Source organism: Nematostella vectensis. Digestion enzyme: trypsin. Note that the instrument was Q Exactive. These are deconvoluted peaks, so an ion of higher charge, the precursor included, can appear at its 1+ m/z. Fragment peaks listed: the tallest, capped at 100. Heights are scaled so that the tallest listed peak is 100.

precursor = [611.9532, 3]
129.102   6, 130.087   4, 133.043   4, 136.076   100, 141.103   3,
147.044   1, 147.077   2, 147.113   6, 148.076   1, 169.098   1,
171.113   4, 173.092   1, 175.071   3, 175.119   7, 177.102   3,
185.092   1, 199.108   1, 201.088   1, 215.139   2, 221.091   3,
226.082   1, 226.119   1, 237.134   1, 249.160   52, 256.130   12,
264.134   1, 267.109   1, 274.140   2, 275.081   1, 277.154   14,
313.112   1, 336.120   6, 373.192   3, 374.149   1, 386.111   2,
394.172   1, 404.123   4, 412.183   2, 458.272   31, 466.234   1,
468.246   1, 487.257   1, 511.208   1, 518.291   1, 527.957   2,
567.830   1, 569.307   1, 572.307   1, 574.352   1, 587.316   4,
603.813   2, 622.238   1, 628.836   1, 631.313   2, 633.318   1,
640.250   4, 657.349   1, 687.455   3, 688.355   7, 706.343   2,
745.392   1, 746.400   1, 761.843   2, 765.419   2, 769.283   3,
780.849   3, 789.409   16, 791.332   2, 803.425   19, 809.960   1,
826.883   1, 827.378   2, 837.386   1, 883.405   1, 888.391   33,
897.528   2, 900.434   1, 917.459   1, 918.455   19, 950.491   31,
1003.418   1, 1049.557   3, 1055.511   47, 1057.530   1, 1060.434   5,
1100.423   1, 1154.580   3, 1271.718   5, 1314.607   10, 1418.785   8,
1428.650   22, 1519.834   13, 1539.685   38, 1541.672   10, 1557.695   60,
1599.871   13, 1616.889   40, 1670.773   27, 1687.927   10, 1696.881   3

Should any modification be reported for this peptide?
Yes, modified as follows: carbamidomethylation on C5.

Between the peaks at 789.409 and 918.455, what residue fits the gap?
Gap of 129.046 observed, consistent with residue mass 129.043 for glutamate (E).

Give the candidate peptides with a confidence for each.
- YLENC(+57.02)VHETTEPSVR	0.99

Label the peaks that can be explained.
Imm-Y: 136.076
y13: 1557.695
a2: 249.160
y9: 1055.511
y13-H2O: 1539.685
y4: 458.272
y14: 1670.773
y12: 1428.650
y8: 918.455
y7: 789.409
b2: 277.154
y11: 1314.607
y6: 688.355
y1: 175.119
y5: 587.316
Imm-C(cam): 133.043
internal ENC(+57.02): 404.123
y10: 1154.580
internal ENC(+57.02)-H2O: 386.111
y14-NH3++: 827.378
internal NC(+57.02): 275.081
y8-H2O: 900.434
y14-H2O++: 826.883
internal HE: 267.109
internal NC(+57.02)VH: 511.208
internal NC(+57.02)V: 374.149
internal PS: 185.092
internal VH: 237.134
y5-H2O: 569.307

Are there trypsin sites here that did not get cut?
Missed cleavages: none.

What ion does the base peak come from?
The ion Imm-Y accounts for m/z 136.076: the immonium ion of tyrosine.